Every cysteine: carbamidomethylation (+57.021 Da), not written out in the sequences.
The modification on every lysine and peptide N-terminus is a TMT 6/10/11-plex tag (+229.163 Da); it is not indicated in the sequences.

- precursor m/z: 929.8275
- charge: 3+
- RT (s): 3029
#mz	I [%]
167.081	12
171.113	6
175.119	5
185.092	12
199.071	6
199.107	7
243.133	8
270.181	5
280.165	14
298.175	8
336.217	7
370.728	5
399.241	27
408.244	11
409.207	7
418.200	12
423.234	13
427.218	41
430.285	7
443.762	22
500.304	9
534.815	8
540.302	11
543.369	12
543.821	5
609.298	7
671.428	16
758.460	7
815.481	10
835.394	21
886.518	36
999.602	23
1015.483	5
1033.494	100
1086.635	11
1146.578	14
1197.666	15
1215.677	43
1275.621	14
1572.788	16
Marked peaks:
167.081	internal PS-H2O
171.113	internal PT-CO
175.119	y_1+
185.092	internal PS
199.107	internal PT
243.133	internal IE
280.165	internal PSI-H2O
298.175	internal PSI
418.200	y_7++
423.234	y_3+
427.218	internal LSEP
430.285	b_2+
540.302	internal PSIEL
543.369	b_3+
609.298	y_5+
671.428	b_4+
758.460	b_5+
815.481	b_6+
835.394	y_7+
886.518	b_7+
999.602	b_8+
1015.483	y_9-H2O+
1033.494	y_9+
1086.635	b_9+
1146.578	y_10+
1197.666	b_10-H2O+
1215.677	b_10+
1275.621	y_11+
1572.788	y_14+
Peptide candidates:
- TVIQSGALSEPSIELPTPEADTFR (confidence 99%)
PTMs: only the fixed ones
Chemical formula: C120[13C]4H200N29[15N]O42
Theoretical neutral mass: 2786.4541 Da
Error: +2.4 ppm
Bonds covered: 16 of 23
Precursor neutral mass: 2786.461 Da
Order not fixed by the main ion series: T1-V2, P11-I13, P16-T17, P18-E19, A20-D21, T22-F23

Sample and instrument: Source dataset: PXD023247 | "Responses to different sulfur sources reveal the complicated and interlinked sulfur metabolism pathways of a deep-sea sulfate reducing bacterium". Source species: Oceanidesulfovibrio marinus. The sample: run type: fraction series; strain: CS1; material: cells. Cleavage enzyme: trypsin. Instrument: Q Exactive Plus, HCD.